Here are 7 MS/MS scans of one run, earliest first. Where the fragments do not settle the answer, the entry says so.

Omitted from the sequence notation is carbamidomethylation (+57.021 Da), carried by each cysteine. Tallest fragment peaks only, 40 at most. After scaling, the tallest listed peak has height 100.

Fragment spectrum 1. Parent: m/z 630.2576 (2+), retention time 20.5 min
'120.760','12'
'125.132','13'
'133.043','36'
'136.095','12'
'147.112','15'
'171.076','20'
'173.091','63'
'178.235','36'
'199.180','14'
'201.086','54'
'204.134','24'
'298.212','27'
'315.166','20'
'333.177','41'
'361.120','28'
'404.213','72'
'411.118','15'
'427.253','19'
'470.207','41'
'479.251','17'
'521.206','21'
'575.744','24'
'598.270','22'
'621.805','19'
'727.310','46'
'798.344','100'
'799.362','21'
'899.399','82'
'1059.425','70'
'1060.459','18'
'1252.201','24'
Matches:
1) AECTAEQCYK [0.99]
Peak assignments:
'120.760','12' ?
'125.132','13' ?
'133.043','36' C(cam) immonium
'136.095','12' ?
'147.112','15' y1+
'171.076','20' ?
'173.091','63' a2+
'178.235','36' ?
'199.180','14' ?
'201.086','54' b2+
'204.134','24' ?
'298.212','27' ?
'315.166','20' ?
'333.177','41' ?
'361.120','28' b3+
'404.213','72' ?
'411.118','15' ?
'427.253','19' ?
'470.207','41' y3+
'479.251','17' ?
'521.206','21' y8-H2O++
'575.744','24' ?
'598.270','22' y4+
'621.805','19' ?
'727.310','46' y5+
'798.344','100' y6+
'799.362','21' ?
'899.399','82' y7+
'1059.425','70' y8+
'1060.459','18' ?
'1252.201','24' ?

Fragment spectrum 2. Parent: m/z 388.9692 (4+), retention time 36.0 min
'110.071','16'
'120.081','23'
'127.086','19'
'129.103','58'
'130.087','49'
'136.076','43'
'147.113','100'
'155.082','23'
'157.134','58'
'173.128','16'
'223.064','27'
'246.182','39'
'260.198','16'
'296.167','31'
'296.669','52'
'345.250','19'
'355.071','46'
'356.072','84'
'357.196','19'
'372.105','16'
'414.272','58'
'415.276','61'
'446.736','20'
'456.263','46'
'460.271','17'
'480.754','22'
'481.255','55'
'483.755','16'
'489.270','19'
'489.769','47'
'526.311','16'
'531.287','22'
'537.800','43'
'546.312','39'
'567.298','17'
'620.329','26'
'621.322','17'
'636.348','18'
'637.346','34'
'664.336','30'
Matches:
1) KPMVLGHEASGTVVK [0.90]
Peak assignments:
'110.071','16' H immonium
'120.081','23' ?
'127.086','19' ?
'129.103','58' y1-H2O+
'130.087','49' y1-NH3+
'136.076','43' ?
'147.113','100' y1+
'155.082','23' ?
'157.134','58' ?
'173.128','16' y3++
'223.064','27' ?
'246.182','39' y2+
'260.198','16' ?
'296.167','31' ?
'296.669','52' ?
'345.250','19' y3+
'355.071','46' ?
'356.072','84' ?
'357.196','19' b3+
'372.105','16' ?
'414.272','58' ?
'415.276','61' ?
'446.736','20' b8++
'456.263','46' b4+
'460.271','17' ?
'480.754','22' ?
'481.255','55' ?
'483.755','16' y10-H2O++
'489.270','19' ?
'489.769','47' ?
'526.311','16' ?
'531.287','22' ?
'537.800','43' ?
'546.312','39' ?
'567.298','17' ?
'620.329','26' ?
'621.322','17' ?
'636.348','18' ?
'637.346','34' ?
'664.336','30' ?

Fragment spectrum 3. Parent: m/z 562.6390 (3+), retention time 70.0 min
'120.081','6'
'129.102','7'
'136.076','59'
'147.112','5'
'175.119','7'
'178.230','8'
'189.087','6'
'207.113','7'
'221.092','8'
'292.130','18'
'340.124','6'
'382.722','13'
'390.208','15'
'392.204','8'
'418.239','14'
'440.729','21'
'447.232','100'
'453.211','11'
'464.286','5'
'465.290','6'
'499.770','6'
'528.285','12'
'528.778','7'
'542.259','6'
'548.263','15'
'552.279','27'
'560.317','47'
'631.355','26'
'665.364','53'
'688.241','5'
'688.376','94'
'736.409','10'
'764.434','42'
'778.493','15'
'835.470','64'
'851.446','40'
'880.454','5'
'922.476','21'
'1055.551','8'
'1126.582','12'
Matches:
1) SHDIVLVAYGALGSQR [0.99]
Peak assignments:
'120.081','6' ?
'129.102','7' ?
'136.076','59' Y immonium
'147.112','5' ?
'175.119','7' y1+
'178.230','8' ?
'189.087','6' ?
'207.113','7' ?
'221.092','8' YG internal
'292.130','18' AYG internal
'340.124','6' b3+
'382.722','13' b7++
'390.208','15' y3+
'392.204','8' ?
'418.239','14' b8++
'440.729','21' ?
'447.232','100' y4+
'453.211','11' b4+
'464.286','5' ?
'465.290','6' ?
'499.770','6' b9++
'528.285','12' b10++
'528.778','7' ?
'542.259','6' ?
'548.263','15' ?
'552.279','27' b5+
'560.317','47' y5+
'631.355','26' y6+
'665.364','53' b6+
'688.241','5' ?
'688.376','94' y7+
'736.409','10' ?
'764.434','42' b7+
'778.493','15' ?
'835.470','64' b8+
'851.446','40' y8+
'880.454','5' ?
'922.476','21' y9+
'1055.551','8' b10+
'1126.582','12' b11+

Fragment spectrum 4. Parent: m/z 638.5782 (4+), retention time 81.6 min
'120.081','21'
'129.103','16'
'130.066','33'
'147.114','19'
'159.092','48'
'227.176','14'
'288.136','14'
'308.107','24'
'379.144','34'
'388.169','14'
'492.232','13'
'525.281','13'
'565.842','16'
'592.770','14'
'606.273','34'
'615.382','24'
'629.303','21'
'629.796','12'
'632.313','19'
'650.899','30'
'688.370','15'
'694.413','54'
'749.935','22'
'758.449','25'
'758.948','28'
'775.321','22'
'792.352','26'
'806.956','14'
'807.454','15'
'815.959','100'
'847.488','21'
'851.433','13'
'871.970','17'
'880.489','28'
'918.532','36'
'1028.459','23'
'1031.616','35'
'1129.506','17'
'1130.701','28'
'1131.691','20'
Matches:
1) FCALNWEDQSAVVLATVDKEKK [0.99]
Peak assignments:
'120.081','21' F immonium
'129.103','16' y1-H2O+
'130.066','33' ?
'147.114','19' y1+
'159.092','48' W immonium
'227.176','14' ?
'288.136','14' ?
'308.107','24' b2+
'379.144','34' b3+
'388.169','14' ?
'492.232','13' b4+
'525.281','13' ?
'565.842','16' y10++
'592.770','14' ?
'606.273','34' b5+
'615.382','24' y11++
'629.303','21' ?
'629.796','12' ?
'632.313','19' ?
'650.899','30' y12++
'688.370','15' ?
'694.413','54' y13++
'749.935','22' y14-NH3++
'758.449','25' y14++
'758.948','28' y14++ isotope
'775.321','22' b6-NH3+
'792.352','26' b6+
'806.956','14' y15-H2O++
'807.454','15' y15-NH3++
'815.959','100' y15++
'847.488','21' y7+
'851.433','13' ?
'871.970','17' y16-NH3++
'880.489','28' y16++
'918.532','36' y8+
'1028.459','23' ?
'1031.616','35' y9+
'1129.506','17' ?
'1130.701','28' ?
'1131.691','20' ?

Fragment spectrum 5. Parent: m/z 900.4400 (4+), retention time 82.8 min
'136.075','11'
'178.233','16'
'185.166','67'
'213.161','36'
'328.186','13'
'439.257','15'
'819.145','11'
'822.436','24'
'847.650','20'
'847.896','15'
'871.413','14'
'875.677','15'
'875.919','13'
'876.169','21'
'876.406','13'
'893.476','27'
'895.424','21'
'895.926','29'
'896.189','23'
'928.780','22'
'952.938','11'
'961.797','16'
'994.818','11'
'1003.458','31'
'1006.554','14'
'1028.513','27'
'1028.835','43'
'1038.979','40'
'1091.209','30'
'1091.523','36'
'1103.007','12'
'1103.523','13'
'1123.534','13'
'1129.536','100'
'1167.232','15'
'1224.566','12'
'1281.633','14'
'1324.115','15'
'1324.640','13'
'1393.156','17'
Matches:
1) VLDGMTVVHSIELQATDGHDRPFTDCSIVNSGK [0.99]
Peak assignments:
'136.075','11' ?
'178.233','16' ?
'185.166','67' a2+
'213.161','36' b2+
'328.186','13' b3+
'439.257','15' ?
'819.145','11' ?
'822.436','24' ?
'847.650','20' ?
'847.896','15' ?
'871.413','14' ?
'875.677','15' y32++++
'875.919','13' ?
'876.169','21' ?
'876.406','13' ?
'893.476','27' ?
'895.424','21' y16++
'895.926','29' precursor-H2O++++
'896.189','23' precursor-NH3++++
'928.780','22' y25+++
'952.938','11' y17++
'961.797','16' y26+++
'994.818','11' y27+++
'1003.458','31' y18++
'1006.554','14' ?
'1028.513','27' y28+++
'1028.835','43' ?
'1038.979','40' y19++
'1091.209','30' y30+++
'1091.523','36' ?
'1103.007','12' y20++
'1103.523','13' b30+++
'1123.534','13' ?
'1129.536','100' y31+++
'1167.232','15' y32+++
'1224.566','12' ?
'1281.633','14' b12+
'1324.115','15' y24++
'1324.640','13' y12+
'1393.156','17' ?

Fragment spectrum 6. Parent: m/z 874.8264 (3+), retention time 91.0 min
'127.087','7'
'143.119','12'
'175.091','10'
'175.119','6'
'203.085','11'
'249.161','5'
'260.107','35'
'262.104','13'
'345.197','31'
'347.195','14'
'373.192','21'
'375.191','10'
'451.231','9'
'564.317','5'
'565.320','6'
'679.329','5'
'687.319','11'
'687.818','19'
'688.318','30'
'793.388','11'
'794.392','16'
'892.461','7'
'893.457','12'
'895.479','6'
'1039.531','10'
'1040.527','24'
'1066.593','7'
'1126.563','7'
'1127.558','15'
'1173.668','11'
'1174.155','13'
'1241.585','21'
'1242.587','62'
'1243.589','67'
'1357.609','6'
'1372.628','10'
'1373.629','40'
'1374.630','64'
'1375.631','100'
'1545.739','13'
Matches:
1) YLTLEDVAELVRPSPLTLHTVQK [0.60]
Peak assignments:
'127.087','7' ?
'143.119','12' ?
'175.091','10' ?
'175.119','6' ?
'203.085','11' ?
'249.161','5' a2+
'260.107','35' ?
'262.104','13' ?
'345.197','31' ?
'347.195','14' ?
'373.192','21' ?
'375.191','10' ?
'451.231','9' ?
'564.317','5' ?
'565.320','6' ?
'679.329','5' ?
'687.319','11' ?
'687.818','19' ?
'688.318','30' ?
'793.388','11' ?
'794.392','16' ?
'892.461','7' ?
'893.457','12' ?
'895.479','6' ?
'1039.531','10' ?
'1040.527','24' ?
'1066.593','7' y19++
'1126.563','7' ?
'1127.558','15' ?
'1173.668','11' y21++
'1174.155','13' ?
'1241.585','21' ?
'1242.587','62' ?
'1243.589','67' ?
'1357.609','6' ?
'1372.628','10' ?
'1373.629','40' ?
'1374.630','64' ?
'1375.631','100' ?
'1545.739','13' ?

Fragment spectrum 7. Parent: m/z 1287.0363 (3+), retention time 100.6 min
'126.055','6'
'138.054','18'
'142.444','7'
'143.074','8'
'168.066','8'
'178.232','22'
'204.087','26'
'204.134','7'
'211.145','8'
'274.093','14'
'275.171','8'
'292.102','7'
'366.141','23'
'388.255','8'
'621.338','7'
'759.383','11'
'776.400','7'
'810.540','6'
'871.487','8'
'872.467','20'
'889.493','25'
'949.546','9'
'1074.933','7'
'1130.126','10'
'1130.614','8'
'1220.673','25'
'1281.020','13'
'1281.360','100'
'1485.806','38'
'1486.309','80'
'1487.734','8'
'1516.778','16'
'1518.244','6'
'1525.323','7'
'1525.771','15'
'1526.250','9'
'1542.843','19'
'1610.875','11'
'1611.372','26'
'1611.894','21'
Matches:
1) QAPQTIHLPSGEILDVFDAAERYQQAGLPLIVLAGK [0.90]
Peak assignments:
'126.055','6' ?
'138.054','18' ?
'142.444','7' ?
'143.074','8' ?
'168.066','8' ?
'178.232','22' ?
'204.087','26' ?
'204.134','7' y2+
'211.145','8' LP internal
'274.093','14' ?
'275.171','8' y3+
'292.102','7' ?
'366.141','23' ?
'388.255','8' y4+
'621.338','7' b6-H2O+
'759.383','11' b7-NH3+
'776.400','7' b7+
'810.540','6' y8+
'871.487','8' b8-H2O+
'872.467','20' b8-NH3+
'889.493','25' b8+
'949.546','9' y18++
'1074.933','7' ?
'1130.126','10' y21++
'1130.614','8' ?
'1220.673','25' ?
'1281.020','13' precursor-H2O+++
'1281.360','100' precursor-NH3+++
'1485.806','38' b14+
'1486.309','80' ?
'1487.734','8' ?
'1516.778','16' b28-NH3++
'1518.244','6' ?
'1525.323','7' ?
'1525.771','15' ?
'1526.250','9' ?
'1542.843','19' ?
'1610.875','11' y30++
'1611.372','26' y30++ isotope
'1611.894','21' ?

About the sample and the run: Protein cleavage by trypsin. Instrument: Orbitrap Fusion Lumos, HCD.